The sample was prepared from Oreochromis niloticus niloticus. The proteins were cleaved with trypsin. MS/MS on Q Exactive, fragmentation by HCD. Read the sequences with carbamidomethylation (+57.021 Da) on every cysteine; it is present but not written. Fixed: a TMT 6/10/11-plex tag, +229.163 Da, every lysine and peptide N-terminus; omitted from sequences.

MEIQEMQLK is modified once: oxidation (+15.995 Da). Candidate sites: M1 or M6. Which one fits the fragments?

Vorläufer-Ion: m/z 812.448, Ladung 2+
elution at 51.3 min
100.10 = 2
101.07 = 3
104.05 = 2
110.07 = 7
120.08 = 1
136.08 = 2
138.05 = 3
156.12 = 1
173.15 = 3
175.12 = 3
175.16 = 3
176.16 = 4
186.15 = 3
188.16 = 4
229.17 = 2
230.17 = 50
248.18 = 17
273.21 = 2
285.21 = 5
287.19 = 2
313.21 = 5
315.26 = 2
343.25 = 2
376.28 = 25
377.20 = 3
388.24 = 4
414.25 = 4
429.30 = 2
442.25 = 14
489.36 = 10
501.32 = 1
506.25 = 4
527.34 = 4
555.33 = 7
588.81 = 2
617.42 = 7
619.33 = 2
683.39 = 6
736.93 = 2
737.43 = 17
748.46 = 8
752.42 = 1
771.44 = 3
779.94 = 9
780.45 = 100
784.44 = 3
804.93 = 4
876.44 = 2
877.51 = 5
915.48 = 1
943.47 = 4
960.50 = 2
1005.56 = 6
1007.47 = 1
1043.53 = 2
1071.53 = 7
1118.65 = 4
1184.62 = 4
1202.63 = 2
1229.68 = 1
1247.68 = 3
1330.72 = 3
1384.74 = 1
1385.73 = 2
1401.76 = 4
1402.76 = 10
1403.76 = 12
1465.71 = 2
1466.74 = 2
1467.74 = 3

With the modification on M1 there is a fit to y4 at 748.46, y5 at 877.51 and y6 at 1005.56; with it on M6 there is not. The residue carrying it is M1: M(ox)EIQEMQLK.

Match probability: 0.99
Labelled peaks: {"y1 +K": 376.28, "y2 +L": 489.36, "y3 +Q": 617.42, "y4 +M": 748.46, "y5 +E": 877.51, "y6 +Q": 1005.56, "y7 +I": 1118.65, "y8 +E": 1247.68, "b1 +M(ox)": 377.20, "b2 +E": 506.25, "b3 +I": 619.33, "b5 +QE": 876.44, "b6 +M": 1007.47, "y8-H2O": 1229.68, "b2-CH4SO": 442.25, "b3-CH4SO": 555.33, "b4-CH4SO": 683.39, "b6-CH4SO": 943.47, "b7-CH4SO": 1071.53, "b8-CH4SO": 1184.62, "precursor-CH4SO++": 780.45, "Q immonium": 101.07, "M immonium": 104.05, "cleaved tag": 230.17}